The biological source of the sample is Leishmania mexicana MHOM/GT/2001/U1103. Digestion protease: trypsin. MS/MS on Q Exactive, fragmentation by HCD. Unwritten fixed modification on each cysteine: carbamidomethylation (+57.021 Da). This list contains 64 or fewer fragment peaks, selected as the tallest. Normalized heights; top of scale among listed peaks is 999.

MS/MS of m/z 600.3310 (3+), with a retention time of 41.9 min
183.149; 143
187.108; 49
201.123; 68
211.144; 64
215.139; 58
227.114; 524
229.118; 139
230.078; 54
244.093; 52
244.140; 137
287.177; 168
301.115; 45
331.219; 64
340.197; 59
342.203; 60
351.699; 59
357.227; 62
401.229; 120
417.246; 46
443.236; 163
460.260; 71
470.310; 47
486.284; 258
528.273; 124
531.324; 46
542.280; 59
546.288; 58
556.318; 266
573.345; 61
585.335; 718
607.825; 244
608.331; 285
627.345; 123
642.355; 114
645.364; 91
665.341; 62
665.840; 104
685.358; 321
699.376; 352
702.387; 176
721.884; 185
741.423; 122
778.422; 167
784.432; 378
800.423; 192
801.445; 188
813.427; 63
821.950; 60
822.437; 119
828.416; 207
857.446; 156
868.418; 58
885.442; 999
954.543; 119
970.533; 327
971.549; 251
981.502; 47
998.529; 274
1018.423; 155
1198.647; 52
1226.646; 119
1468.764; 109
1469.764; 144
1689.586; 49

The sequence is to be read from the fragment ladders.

The neutral mass is 1797.971 Da for the 3+ precursor at m/z 600.3310.

y series from the C-terminal end, starting value H2O + H+ (19.018):
y2 331.219: +312.201 = perhaps R + R
y3 460.260: +129.041 = E
y4 573.345: +113.085 = L/I
y5 702.387: +129.042 = E
y6 801.445: +99.058 = V
y8 971.549: +170.104 = tentatively A + V, or G + L/I, order unknown
Taking the last y ion from MH+ leaves 827.43 = a stretch that the mass alone does not identify

Beginning at a proton (1.007), read the b ions from the N-terminus:
b2 244.140: +243.133 = tentatively D + K, or R + S, order unknown
b3 357.227: +113.087 = L/I
b4 470.310: +113.083 = L/I
b5 585.335: +115.025 = D
b6 699.376: +114.041 = N
b7 828.416: +129.040 = E
b8 885.442: +57.026 = G
b9 998.529: +113.087 = L/I
b11 1226.646: +228.117 = tentatively D + L/I, or E + V, order unknown
b13 1468.764: +242.118 = tentatively E + L/I, or K + N, or N + Q, order unknown
Subtract the last b ion from the whole peptide (MH+, less water): 312.20 = perhaps R + R

From these steps alone: <gap 243.133>LLDNEGLVELE<gap 312.201>. Mass does not tell L from I, so L stands for either.

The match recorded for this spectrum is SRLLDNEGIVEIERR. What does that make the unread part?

- SR: calculated 243.133, observed 243.133
- RR: calculated 312.202, observed 312.201
Total: 1797.970 Da calculated, 1797.971 Da from the precursor.

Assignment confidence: 99%
Assignments:
ion	m/z
LD-CO internal	201.123
b2-NH3	227.114
LD internal	229.118
DN internal	230.078
NE internal	244.093
b2	244.140
y4^2	287.177
NEG internal	301.115
y2	331.219
b3-NH3	340.197
LLD internal	342.203
y5^2	351.699
b3	357.227
y6^2	401.229
y3-NH3	443.236
y3	460.260
b4	470.310
y8^2	486.284
EIER internal	528.273
y4-NH3	556.318
y4	573.345
b5	585.335
y10^2	607.825
y10^2 M+1	608.331
y11^2	665.341
y5-NH3	685.358
b6	699.376
y5	702.387
y12^2	721.884
y13^2	778.422
y6-NH3	784.432
a7	800.423
y6	801.445
b7	828.416
a8	857.446
b8-NH3	868.418
b8	885.442
y8-NH3	954.543
a9	970.533
y8	971.549
b9-NH3	981.502
b9	998.529
b11	1226.646
b13	1468.764
b13 M+1	1469.764